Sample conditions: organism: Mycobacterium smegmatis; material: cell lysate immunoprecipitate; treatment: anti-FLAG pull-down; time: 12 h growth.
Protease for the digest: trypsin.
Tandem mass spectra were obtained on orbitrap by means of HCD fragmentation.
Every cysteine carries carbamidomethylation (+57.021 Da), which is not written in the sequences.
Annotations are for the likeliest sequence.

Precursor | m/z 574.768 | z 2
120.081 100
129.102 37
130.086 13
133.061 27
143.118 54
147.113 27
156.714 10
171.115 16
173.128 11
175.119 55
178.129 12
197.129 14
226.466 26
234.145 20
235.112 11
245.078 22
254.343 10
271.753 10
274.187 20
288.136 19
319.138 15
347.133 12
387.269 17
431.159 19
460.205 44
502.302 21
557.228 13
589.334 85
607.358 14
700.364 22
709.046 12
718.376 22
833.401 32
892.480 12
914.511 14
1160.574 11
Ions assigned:
120.081 → imm F
589.334 → y5
175.119 → y1
833.401 → y7
245.078 → internal-DE
718.376 → y6
700.364 → y6-18
502.302 → y4
274.187 → y2
288.136 → a3
431.159 → b4
387.269 → y3
Putative peptide: [Gln->pyro-Glu]-QGFDESDLVR, probability 90%
Elemental formula: C49H73N13O19 | Theoretical neutral mass: 1147.5146 Da | Share of listed intensity explained: 49% | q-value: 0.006 | Order not fixed by the main ion series: Q1-F3